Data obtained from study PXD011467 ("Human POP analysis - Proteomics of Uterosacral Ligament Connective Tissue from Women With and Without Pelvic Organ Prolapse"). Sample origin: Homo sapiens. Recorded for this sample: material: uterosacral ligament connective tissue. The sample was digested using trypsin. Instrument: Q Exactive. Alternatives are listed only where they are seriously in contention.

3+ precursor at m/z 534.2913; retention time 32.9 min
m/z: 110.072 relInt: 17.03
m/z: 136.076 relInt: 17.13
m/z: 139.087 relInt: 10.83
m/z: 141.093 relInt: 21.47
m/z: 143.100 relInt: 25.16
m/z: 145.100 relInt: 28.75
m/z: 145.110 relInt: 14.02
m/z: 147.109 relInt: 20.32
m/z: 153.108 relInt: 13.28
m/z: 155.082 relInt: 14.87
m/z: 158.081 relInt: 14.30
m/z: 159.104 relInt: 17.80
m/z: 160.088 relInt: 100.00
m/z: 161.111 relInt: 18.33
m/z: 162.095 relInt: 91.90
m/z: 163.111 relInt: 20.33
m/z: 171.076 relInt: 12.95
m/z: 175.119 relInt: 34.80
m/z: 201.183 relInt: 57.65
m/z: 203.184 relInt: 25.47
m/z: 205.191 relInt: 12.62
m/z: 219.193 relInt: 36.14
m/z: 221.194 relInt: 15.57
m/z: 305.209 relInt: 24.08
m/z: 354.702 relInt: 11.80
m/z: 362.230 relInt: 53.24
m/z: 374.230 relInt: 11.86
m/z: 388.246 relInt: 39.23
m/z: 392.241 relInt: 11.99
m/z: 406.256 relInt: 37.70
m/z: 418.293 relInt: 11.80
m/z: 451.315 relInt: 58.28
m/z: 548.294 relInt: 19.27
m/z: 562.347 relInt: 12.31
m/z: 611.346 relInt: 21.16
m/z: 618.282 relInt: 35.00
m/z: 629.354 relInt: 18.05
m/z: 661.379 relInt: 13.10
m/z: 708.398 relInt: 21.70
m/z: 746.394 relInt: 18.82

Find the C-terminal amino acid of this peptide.
K (lysine).

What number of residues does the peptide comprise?
Length: 8 residues.

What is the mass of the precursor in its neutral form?
Neutral mass: 1599.852 Da; formula: (m/z − 1.00728) × 3.

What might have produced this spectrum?
(+304.21)-TPENFPC(+57.02)K(+304.21)
Estimated probability: 99%
Competing matches: nothing close

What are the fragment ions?
- 305.209: intact tag
- 354.702: y3²⁺
- 406.256: b1
- 451.315: y1
- 611.346: y2
- 708.398: y3
- 746.394: b4